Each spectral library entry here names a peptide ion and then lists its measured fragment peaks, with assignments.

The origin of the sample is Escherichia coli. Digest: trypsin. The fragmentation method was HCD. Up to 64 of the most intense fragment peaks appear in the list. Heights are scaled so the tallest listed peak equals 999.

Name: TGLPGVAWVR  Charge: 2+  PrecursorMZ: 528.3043
• 784.446/999 y_7
• 687.393/535 y_6
• 392.726/364 y_7++
• 531.304/257 y_4
• 155.081/183 internal-PG
• 159.076/168 b_2
• 630.372/137 y_5
• 175.119/125 y_1
• 254.150/113 b_3-H2O
• 460.267/101 y_3
• 325.187/73 internal-GLPG
• 746.411/70
• 131.081/54 a_2
• 845.485/54
• 226.743/46
• 511.266/35 internal-PGVAW
• 169.133/31
• 272.159/29 b_3
• 483.273/29
• 127.087/28 internal-PG-CO
• 767.412/27 y_7-NH3
• 226.720/26
• 159.090/26 Imm-W
• 610.331/25 internal-PGVAWV
• 226.155/25
• 257.158/24 y_2-NH3
• 687.263/24
• 443.237/20 y_3-NH3
• 197.130/20
• 617.379/17
• 185.165/17
• 120.081/16
Probability: 99%

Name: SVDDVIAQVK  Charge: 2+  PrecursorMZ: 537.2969
• 159.113/999 a_2
• 887.484/307 y_8
• 187.108/272 b_2
• 445.276/203 y_4
• 330.130/170 internal-VDD
• 558.361/150 y_5
• 120.081/96
• 772.459/91 y_7
• 313.186/90 internal-IAQ
• 514.250/84
• 443.216/69 internal-DDVI
• 129.102/65 y_1-H2O
• 657.430/64 y_6
• 246.180/62 y_2
• 147.113/59 y_1
• 200.102/57 internal-AQ
• 374.237/54 y_3
• 357.212/50 y_3-NH3
• 231.060/44 internal-DD
• 417.161/44 b_4
• 356.228/42 y_3-H2O
• 302.135/41 b_3
• 130.086/40 y_1-NH3
• 213.160/40 internal-VI
• 888.476/39
• 175.118/35
• 570.334/34
• 226.854/32
• 399.157/25
• 642.305/21
• 185.128/21 internal-IA
• 412.257/21 internal-VIAQ
• 215.102/21 internal-VD
• 244.166/19
• 207.112/19
• 838.383/18
• 741.377/18
• 406.186/18
• 277.117/16
• 197.128/15
• 442.278/14
• 859.466/14
• 869.472/14 y_8-H2O
• 185.056/13
• 244.092/13
• 399.219/13
• 157.134/12 internal-IA-CO
• 143.119/12
• 200.138/12 internal-QV-CO
• 215.140/12
• 634.293/12
• 228.135/12 internal-QV
• 162.091/11
• 182.129/11
Probability: 99%

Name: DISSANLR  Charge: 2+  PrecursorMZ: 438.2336
• 201.123/999 a_2
• 647.346/923 y_6
• 175.119/185 y_1
• 560.315/150 y_5
• 156.102/88
• 129.103/73
• 473.282/69 y_4
• 229.118/66 b_2
• 141.102/66
• 158.092/53 y_1-NH3
• 136.076/52
• 167.092/33
• 630.327/31
• 228.097/27
• 183.113/26
• 130.086/25
• 629.333/24 y_6-H2O
• 611.328/24
• 360.148/23 internal-SSAN
• 175.072/22 internal-SS
• 120.081/21
• 143.118/18
• 228.132/18 internal-NL
• 141.067/18 internal-SA-H2O
• 147.112/17
• 402.245/17 y_3
• 288.202/17 y_2
• 225.099/17
• 186.086/16 internal-AN
• 273.120/16 internal-SAN
• 159.076/16 internal-SA
Probability: 99%

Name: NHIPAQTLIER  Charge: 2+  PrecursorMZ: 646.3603
• 927.526/999 y_8
• 252.109/601 b_2
• 235.082/246 b_2-NH3
• 365.193/223 b_3
• 1040.611/149 y_9
• 347.182/57 b_3-H2O
• 175.119/56 y_1
• 348.166/50 b_3-NH3
• 250.119/43
• 910.504/38 y_8-NH3
• 330.155/36
• 924.453/35
• 224.115/30 a_2
• 136.076/30
• 297.156/29 internal-PAQ
• 511.287/26 internal-PAQTL
• 830.473/24 y_7
• 207.087/23
• 909.515/19 y_8-H2O
• 217.072/19
• 398.203/18 internal-PAQT
• 223.155/18 internal-HI-CO
• 302.162/18
• 493.277/16
• 464.269/15 y_8++
• 624.372/14 internal-PAQTLI
• 631.380/14 y_5
• 179.092/14
• 227.102/13
• 620.329/13
• 883.495/13
• 759.436/13 y_6
• 532.225/13
• 470.272/13
• 251.151/13 internal-HI
• 753.414/13
• 320.172/11
• 483.295/11
• 304.162/11 y_2
• 218.056/11
• 319.188/10
• 306.155/10
• 380.194/10
Probability: 99%

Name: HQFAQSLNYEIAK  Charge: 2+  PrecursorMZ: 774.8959
• 266.124/999 b_2
• 155.093/872
• 249.098/731 b_2-NH3
• 1283.661/674 y_11
• 926.451/621 b_8
• 218.150/558 y_2
• 1218.568/546 b_10
• 136.076/485 Imm-Y
• 147.113/449 y_1
• 129.102/426 y_1-H2O
• 545.259/387 b_9++
• 937.490/364 y_8
• 1136.581/358 y_10
• 395.182/291 b_3-H2O
• 737.374/274 y_6
• 130.087/262 y_1-NH3
• 612.288/260 b_5
• 413.194/257 b_3
• 331.232/251 y_3
• 1089.497/242 b_9
• 484.226/226 b_4
• 1048.522/223 y_9-NH3
• 407.156/211 internal-NYE
• 248.113/206 b_2-H2O
• 623.335/132 y_5
• 200.139/127 y_2-H2O
• 460.276/126 y_4
• 699.318/124 b_6
• 812.401/120 b_7
• 303.793/112
• 293.111/112 internal-YE
• 199.181/107
• 221.103/105
• 347.168/105 internal-QFA
• 681.304/104 b_6-H2O
• 378.158/94
• 607.274/94
• 757.374/94
• 1065.563/86 y_9
• 1411.707/85 y_12
• 720.348/82 y_6-NH3
• 589.262/79
• 1331.597/78
• 850.461/78 y_7
• 935.421/75
• 909.410/73 b_8-NH3
• 697.348/70 y_12-H2O++
• 175.118/68
• 248.139/65
• 201.123/62 y_2-NH3
Probability: 99%